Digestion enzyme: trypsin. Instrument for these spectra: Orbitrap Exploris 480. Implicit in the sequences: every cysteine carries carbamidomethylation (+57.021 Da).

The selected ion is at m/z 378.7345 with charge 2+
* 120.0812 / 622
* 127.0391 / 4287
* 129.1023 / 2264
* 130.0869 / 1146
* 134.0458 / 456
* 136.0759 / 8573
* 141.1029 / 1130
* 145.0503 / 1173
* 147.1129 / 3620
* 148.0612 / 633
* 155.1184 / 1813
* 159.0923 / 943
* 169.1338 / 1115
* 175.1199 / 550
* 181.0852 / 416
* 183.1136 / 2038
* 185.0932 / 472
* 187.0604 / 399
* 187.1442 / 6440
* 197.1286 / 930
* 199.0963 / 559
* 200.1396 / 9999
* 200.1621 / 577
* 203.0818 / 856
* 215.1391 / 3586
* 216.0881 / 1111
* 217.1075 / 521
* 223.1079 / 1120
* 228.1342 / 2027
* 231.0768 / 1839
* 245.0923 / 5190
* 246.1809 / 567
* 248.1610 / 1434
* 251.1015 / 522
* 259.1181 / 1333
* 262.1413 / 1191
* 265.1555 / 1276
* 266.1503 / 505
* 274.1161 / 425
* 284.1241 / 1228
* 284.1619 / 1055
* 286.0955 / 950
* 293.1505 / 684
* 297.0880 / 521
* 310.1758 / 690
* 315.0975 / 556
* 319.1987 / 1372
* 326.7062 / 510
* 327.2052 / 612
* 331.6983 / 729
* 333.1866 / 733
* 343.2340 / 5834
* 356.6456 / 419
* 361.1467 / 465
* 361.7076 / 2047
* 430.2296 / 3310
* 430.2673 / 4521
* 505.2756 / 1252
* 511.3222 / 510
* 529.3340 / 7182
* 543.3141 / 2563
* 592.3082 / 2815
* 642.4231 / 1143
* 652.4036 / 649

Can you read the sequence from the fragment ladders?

The precursor ion at m/z 378.7345 carries charge 2+, so its neutral mass is 755.454 Da.

y series (read from the C-terminus; start 19.018, water plus a proton):
y1 147.1129: +128.0951 = K
y2 246.1809: +99.0680 = V
y3 343.2340: +97.0531 = P
y4 430.2673: +87.0333 = S
y5 529.3340: +99.0667 = V
y6 642.4231: +113.0891 = L/I
Last y ion to whole peptide (MH+): 114.04 = N

Here is the b series, read from the N-terminus and starting from a proton (1.007):
b2 228.1342: +227.1269 = tentatively A + R, or L/I + N, or Q + V, order unknown
b3 327.2052: +99.0710 = V

This spectrum was matched to NLVSPVK, which has a computed mass of 755.454 Da. Note that the steps do not separate L from I.

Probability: 99%
Peak labels: 147.1129: y1, 246.1809: y2, 343.2340: y3, 430.2673: y4, 529.3340: y5, 642.4231: y6, 228.1342: b2, 327.2052: b3, 129.1023: y1-H2O, 130.0869: y1-NH3, 511.3222: y5-H2O, 310.1758: b3-NH3, 200.1396: a2, 266.1503: internal VSP-H2O, 284.1619: internal VSP